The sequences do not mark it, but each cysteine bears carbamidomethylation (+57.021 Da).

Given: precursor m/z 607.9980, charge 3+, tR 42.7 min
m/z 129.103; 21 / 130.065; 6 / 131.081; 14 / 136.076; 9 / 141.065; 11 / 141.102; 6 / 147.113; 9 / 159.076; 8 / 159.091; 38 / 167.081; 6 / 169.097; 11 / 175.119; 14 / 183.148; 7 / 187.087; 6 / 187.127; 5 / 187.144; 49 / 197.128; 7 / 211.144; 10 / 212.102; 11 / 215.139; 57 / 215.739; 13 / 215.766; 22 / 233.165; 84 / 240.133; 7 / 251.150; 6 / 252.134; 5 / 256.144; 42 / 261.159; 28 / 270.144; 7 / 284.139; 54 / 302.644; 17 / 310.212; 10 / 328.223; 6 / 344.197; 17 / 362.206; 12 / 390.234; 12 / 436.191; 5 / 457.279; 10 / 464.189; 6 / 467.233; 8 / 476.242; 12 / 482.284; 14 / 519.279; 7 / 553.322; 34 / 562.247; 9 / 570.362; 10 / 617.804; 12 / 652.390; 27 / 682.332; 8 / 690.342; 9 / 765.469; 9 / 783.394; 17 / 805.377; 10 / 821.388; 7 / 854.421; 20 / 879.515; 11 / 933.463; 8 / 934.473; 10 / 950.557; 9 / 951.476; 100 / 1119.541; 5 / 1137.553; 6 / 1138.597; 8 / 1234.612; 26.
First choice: FLTLLPWPATYEKDK, 99%
Elemental formula: C89H132N18O23
Calculated monoisotopic mass: 1820.9713 Da
Intensity explained: 73%
Backbone bonds with an ion: 11 of 14
Taxon: Echinococcus multilocularis
Observed mass: 1820.972 Da
Ion assignments: y1 147.11, y3 390.23, y4 519.28, y5 682.33, y6 783.39, y7 854.42, y8 951.48, y8++ 476.24, y9 1137.55, y10 1234.61, y10++ 617.80, b2 261.16, b3 362.21, y1-H2O 129.10, y8-H2O 933.46, y8-H2O++ 467.23, y9-H2O 1119.54, b3-H2O 344.20, b4-H2O 457.28, b5-H2O 570.36, b8-H2O 950.56, a2 233.17, internal PA-CO 141.10, internal PA 169.10, internal LP-CO 183.15, internal LT-CO 187.14, internal LT-H2O 197.13, internal LP 211.14, internal LT 215.14, internal PAT-H2O 252.13, internal PW-CO 256.14, internal PAT 270.14, internal PW 284.14, internal LTL-H2O 310.21, internal LTL 328.22, internal PATYE 562.25, internal PATYEK 690.34, imm. Y 136.08, imm. W 159.09
Likely interfering peptide: ASAPNDHPLFIQGMANLVAGHLR [z=4] - b2 159.08, y1 175.12, y4 482.28, y5 553.32, y6 652.39, y7 765.47, y8 879.52

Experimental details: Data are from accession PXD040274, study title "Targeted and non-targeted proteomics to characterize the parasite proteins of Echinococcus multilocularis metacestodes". Source species: Echinococcus multilocularis. Sample conditions: material: metacestode vesicle tissue; method: nanoLC C18, Q Exactive, data-dependent label-free. The digestion used trypsin. Fragmentation was done with HCD.